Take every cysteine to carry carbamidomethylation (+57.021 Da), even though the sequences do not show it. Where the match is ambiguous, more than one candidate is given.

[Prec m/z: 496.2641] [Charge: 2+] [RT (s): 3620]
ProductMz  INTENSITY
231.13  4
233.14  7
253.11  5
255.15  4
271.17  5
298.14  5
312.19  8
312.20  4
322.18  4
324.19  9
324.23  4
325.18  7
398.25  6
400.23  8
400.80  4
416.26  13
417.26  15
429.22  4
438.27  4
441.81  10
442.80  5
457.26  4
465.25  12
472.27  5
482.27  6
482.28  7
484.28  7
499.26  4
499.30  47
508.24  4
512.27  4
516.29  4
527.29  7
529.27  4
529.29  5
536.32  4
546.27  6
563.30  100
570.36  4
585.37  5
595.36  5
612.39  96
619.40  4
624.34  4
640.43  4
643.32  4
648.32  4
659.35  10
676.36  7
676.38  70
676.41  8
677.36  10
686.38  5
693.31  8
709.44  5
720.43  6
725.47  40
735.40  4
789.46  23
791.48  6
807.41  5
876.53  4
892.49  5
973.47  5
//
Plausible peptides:
* DSLIM[Oxidation]QLR (almost certain, 99%)
Elemental formula: C41H74N12O14S; Monoisotopic mass: 990.5168 Da; Error: -3.2 ppm; Matched intensity: 59%; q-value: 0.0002; From protein: Lanosterol synthase erg7 (erg7, Q10231); Protein positions: 250-257; Species: Schizosaccharomyces pombe; Stretches of unproven order: D1-S2, Q6-R8
Matched peaks:
416.26: y3
563.30: y4
676.38: y5
789.46: y6
271.17: y2-NH3
499.30: y4-CH4SO
546.27: y4-NH3
612.39: y5-CH4SO
659.35: y5-NH3
725.47: y6-CH4SO
298.14: b3-H2O
512.27: b5-CH4SO

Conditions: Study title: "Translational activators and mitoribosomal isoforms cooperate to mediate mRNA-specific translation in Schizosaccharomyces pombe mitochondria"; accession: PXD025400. Species: Schizosaccharomyces pombe 927. Sample details: material: mitochondria; extract: anti-cMyc immunoprecipitate. Protease used: trypsin. The spectra were recorded on timsTOF Pro.